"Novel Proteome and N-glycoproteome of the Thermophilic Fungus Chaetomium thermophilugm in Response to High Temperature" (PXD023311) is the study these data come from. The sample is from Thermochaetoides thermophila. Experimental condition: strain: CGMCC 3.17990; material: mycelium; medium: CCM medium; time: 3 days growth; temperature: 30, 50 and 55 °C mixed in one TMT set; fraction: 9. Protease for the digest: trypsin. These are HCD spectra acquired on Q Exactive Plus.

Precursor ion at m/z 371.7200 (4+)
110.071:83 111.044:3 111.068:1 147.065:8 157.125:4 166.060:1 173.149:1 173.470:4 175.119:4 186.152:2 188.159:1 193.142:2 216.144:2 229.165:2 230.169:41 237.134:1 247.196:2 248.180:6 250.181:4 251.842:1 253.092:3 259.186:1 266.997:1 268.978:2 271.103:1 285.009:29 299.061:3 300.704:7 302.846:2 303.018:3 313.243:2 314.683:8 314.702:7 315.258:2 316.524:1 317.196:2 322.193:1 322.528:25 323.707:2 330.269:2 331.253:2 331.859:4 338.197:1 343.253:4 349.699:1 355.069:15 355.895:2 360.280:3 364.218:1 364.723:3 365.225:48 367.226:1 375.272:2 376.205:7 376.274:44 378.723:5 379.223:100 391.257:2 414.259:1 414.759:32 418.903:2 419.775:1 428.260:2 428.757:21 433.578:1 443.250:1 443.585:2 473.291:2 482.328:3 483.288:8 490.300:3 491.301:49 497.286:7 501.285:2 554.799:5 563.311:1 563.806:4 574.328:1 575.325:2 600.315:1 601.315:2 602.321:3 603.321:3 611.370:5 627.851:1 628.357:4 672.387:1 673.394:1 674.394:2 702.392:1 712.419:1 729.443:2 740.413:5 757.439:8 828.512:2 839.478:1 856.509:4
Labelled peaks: 110.071 Imm-H | 230.169 whole tag | 237.134 internal VH | 250.181 b2++ | 253.092 internal HD | 314.683 y3++ | 314.702 b3++ | 315.258 a1+ | 331.859 b6+++ | 343.253 b1+ | 364.218 y4++ | 376.274 y1+ | 379.223 b4++ | 428.757 b5++ | 473.291 y2-H2O+ | 482.328 b2-NH3+ | 491.301 y2+ | 497.286 b6++ | 554.799 b7++ | 611.370 b3-NH3+ | 628.357 y3+ | 729.443 a4+ | 740.413 b4-NH3+ | 757.439 b4+ | 828.512 a5+ | 839.478 b5-NH3+ | 856.509 b5+
Proposed peptide: [+229.1629]-LREEVHDK[+229.1629] (prob. 0.99)
PTMs: a TMT 6/10/11-plex tag on the N-terminus and a TMT 6/10/11-plex tag on K8; Molecular formula: C59[13C]8H112N16[15N]2O19; Matched intensity: 58%; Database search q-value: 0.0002; Organism: Chaetomium thermophilum; Precursor neutral mass: 1482.851 Da